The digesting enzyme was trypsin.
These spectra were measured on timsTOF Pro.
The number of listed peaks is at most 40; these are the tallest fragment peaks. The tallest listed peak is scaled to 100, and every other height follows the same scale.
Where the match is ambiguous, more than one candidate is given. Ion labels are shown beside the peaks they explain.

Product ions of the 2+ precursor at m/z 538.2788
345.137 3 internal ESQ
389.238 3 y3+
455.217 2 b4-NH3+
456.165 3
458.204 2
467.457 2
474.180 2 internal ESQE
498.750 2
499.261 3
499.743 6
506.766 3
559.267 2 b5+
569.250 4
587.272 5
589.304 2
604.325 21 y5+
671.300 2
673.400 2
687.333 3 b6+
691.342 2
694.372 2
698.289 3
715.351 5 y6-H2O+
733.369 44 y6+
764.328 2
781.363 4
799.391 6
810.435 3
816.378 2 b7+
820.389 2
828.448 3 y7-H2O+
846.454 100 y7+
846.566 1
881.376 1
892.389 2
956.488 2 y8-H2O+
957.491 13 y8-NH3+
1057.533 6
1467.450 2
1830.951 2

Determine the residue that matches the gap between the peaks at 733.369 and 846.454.
The two peaks differ by 113.085; this matches leucine or isoleucine (L/I), residue mass 113.084.

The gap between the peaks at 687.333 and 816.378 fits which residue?
The spacing of 129.045 matches glutamate (E), whose residue mass is 129.043.

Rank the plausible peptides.
- TQIESQEIK | 99%

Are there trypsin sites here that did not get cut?
The peptide contains none.

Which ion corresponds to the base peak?
Ion: y7+. m/z: 846.454. Corresponds to the last 7 residues (IESQEIK), charge 1+.

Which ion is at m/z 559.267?
The identity of the m/z 559.267 peak is b5+: the first 5 residues (TQIES), charge 1+.

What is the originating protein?
Glucosidase 2 subunit beta (PDIGIT_LOCUS13337, A0A9W4USI1), residues 240 to 248.